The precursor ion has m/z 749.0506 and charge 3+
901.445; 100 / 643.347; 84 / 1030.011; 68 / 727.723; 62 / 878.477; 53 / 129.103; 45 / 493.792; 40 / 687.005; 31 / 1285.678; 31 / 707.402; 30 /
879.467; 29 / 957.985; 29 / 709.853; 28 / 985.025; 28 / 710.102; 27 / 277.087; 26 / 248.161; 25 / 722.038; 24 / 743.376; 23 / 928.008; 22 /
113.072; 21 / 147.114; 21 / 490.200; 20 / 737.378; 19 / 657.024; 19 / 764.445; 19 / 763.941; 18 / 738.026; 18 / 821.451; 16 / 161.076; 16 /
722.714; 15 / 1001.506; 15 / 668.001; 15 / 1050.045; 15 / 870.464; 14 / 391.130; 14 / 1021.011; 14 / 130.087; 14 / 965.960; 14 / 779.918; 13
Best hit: M(+15.99)ENVNDLKPSDIGRAGGQVTK - confident, 99%
Formula: C92H157N29O34S
Share of listed intensity explained: 48%
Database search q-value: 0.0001
Protein: 4Fe-4S ferredoxin-type, iron-sulphur binding domain protein (DEACI_2849, A0A8S0XC87)
Taxon: Acididesulfobacillus acetoxydans
Observed mass: 2244.130 Da
Interpreted peaks:
129.103 y1-H2O
130.087 y1-NH3
147.114 y1
248.161 y2
277.087 b2
391.130 b3
490.200 b4
493.792 y10++
643.347 y13++
657.024 y19+++
707.402 y14++
743.376 precursor-NH3+++
763.941 y15++
764.445 y15++ isotope
821.451 y16++
878.477 y17++
928.008 y18++
985.025 y19++
1285.678 y13

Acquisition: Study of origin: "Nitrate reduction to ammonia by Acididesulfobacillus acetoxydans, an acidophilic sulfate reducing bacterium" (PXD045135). The sample is from Acididesulfobacillus acetoxydans. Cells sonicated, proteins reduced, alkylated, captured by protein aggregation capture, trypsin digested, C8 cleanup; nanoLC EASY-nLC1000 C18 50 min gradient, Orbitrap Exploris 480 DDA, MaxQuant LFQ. Conditions of this sample: strain: DSM 29876; material: cells; medium: anoxic basal medium with glycerol and yeast extract; time: mid-exponential phase; treatment: sulfate as electron acceptor (20 mM sulfate). The peptides result from digestion with trypsin. Which instrument and fragmentation? Orbitrap Exploris 480 and HCD.